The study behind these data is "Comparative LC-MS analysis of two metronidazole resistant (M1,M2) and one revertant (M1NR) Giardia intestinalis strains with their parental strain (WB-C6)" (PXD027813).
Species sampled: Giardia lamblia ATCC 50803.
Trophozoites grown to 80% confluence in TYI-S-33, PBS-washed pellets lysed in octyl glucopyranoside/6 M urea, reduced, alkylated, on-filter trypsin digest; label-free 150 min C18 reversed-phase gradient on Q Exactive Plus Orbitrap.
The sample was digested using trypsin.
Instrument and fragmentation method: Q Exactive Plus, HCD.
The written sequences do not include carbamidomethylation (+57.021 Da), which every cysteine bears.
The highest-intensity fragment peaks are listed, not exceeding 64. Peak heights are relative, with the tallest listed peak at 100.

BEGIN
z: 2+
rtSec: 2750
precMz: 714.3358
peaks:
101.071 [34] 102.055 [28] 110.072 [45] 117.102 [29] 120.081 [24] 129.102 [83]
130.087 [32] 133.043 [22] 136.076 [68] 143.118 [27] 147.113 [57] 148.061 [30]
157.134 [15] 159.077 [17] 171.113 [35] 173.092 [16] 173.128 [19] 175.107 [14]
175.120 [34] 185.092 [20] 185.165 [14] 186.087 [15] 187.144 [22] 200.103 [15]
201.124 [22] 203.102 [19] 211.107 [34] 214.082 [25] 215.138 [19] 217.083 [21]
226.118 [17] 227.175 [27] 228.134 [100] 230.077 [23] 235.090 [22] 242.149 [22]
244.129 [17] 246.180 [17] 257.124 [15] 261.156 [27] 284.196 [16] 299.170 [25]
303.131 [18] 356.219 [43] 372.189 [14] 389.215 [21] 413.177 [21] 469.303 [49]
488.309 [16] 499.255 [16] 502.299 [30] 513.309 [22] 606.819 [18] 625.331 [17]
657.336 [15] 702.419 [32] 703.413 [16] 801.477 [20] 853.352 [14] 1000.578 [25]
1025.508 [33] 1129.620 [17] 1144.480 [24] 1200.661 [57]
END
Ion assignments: y1 +K (147.113), y7 (853.352), y9 +YQ (1144.480), b2 +VA (171.113), b3 +I (284.196), y1-H2O (129.102), y1-NH3 (130.087), a2 (143.118), imm(Q) (101.071), imm(C(cam)) (133.043), imm(Y) (136.076)
Hits:
  VAIYQQDMATCK | 0.90
Monoisotopic mass: 1426.6585 Da; Mass error: -1.0 ppm; Explained intensity: 24%; Bond coverage: 4 of 11; Taxon: Giardia intestinalis; Residues whose order the peaks leave open: V1-A2, Y4-Q5, Q6-C11